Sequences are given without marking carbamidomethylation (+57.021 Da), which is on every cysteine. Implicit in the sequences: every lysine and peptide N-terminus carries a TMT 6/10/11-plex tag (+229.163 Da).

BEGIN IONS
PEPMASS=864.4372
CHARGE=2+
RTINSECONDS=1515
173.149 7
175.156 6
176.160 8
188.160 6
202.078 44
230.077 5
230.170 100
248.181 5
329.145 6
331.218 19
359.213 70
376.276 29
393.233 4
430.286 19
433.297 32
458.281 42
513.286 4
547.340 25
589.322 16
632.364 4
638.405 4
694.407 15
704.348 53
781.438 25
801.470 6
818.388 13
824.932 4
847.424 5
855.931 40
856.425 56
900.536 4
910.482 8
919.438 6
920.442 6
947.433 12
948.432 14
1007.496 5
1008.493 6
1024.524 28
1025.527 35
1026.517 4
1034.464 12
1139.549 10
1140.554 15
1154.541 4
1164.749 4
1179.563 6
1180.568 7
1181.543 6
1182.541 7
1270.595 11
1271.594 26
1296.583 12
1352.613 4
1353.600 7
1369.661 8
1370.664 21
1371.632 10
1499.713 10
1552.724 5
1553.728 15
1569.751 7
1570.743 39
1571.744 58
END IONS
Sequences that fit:
1. EVMDNESFNGK (firm, 99%)
Modifications: only the fixed ones | Chemical formula: C68[13C]8H120N16[15N]2O25S | Mass error: -0.2 ppm | Protein match: YicC family protein (EU348_06065, A0A411DK90) | Order not shown by the fragments: none
Ions assigned: internal-DN (230.077), tag ion (230.170), a1 (331.218), b1 (359.213), y1 (376.276), a2 (430.286), y2 (433.297), b2 (458.281), y3 (547.340), b3 (589.322), y4 (694.407), b4 (704.348), y5 (781.438), b5 (818.388), precursor-NH3 2+ (855.931), precursor-NH3 2+ 13C (856.425), y6 (910.482), a6 (919.438), a6 13C (920.442), b6 (947.433), b6 13C (948.432), y7-NH3 (1007.496), y7-NH3 13C (1008.493), y7 (1024.524), y7 13C (1025.527), b7 (1034.464), y8 (1139.549), b8 (1181.543), b8 13C (1182.541), y9 (1270.595), y10 (1369.661)

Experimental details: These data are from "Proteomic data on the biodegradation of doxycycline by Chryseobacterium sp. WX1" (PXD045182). Sample organism: Chryseobacterium sp. P567. Recorded for this sample: strain: WX1; material: cells; time: 24 h; medium: doxycycline degradation medium. Digestion of the proteins employed trypsin. Instrument used: Orbitrap Exploris 480. Fragmentation used: HCD.